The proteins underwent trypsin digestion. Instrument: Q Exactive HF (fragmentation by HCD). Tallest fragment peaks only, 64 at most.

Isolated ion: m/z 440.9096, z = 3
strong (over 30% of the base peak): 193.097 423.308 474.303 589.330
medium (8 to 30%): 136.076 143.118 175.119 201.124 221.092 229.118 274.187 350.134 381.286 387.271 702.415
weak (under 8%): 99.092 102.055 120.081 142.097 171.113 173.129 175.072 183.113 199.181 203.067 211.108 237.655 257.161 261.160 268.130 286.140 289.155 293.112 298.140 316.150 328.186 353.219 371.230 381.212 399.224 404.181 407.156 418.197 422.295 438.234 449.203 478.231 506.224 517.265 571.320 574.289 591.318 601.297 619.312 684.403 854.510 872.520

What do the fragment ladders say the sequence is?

Precursor: m/z 440.9096; charge: 3+; neutral mass: 1319.707 Da.

y ladder from the C-terminus, baseline water + proton = 19.018:
y1 175.119: +156.101 = R
y2 274.187: +99.068 = V
y3 387.271: +113.084 = L/I
y4 474.303: +87.032 = S
y5 589.330: +115.027 = D
y6 702.415: +113.085 = L/I
y8 872.520: +170.105 = a gap, perhaps A + V, or G + L/I
From the last y ion to the whole peptide (MH+): 448.19 = a gap, left open

b series read N-terminus first; origin at a proton (1.007):
b2 221.092: +220.085 = a gap, perhaps G + Y
b3 350.134: +129.042 = E
b4 449.203: +99.069 = V
b5 506.224: +57.021 = G
b6 619.312: +113.088 = L/I

What the steps support is [220.085]EVGLLDSLVR; they leave the rest open. L is written for L/I.

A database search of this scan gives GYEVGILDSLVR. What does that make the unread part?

220.085 = GY (calculated 220.085)
The whole peptide comes to 1319.709 Da, against 1319.707 measured.

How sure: 99%
Assignments: 102.055 imm E; 136.076 imm Y; 143.118 int. GI-CO; 171.113 int. GI; 173.129 int. SL-CO; 175.072 int. DS-CO; 175.119 y1; 183.113 int. SL-H2O; 193.097 a2; 201.124 int. SL; 203.067 int. DS; 211.108 int. EV-H2O; 221.092 b2; 229.118 int. EV; 237.655 y4++; 257.161 y2-NH3; 268.130 int. EVG-H2O; 274.187 y2; 286.140 int. EVG; 293.112 int. YE; 298.140 int. LDS-H2O; 316.150 int. LDS; 350.134 b3; 387.271 y3; 399.224 int. EVGI; 449.203 b4; 474.303 y4; 478.231 a5; 506.224 b5; 571.320 y5-H2O; 589.330 y5; 591.318 a6; 601.297 b6-H2O; 619.312 b6; 684.403 y6-H2O; 702.415 y6; 854.510 y8-H2O; 872.520 y8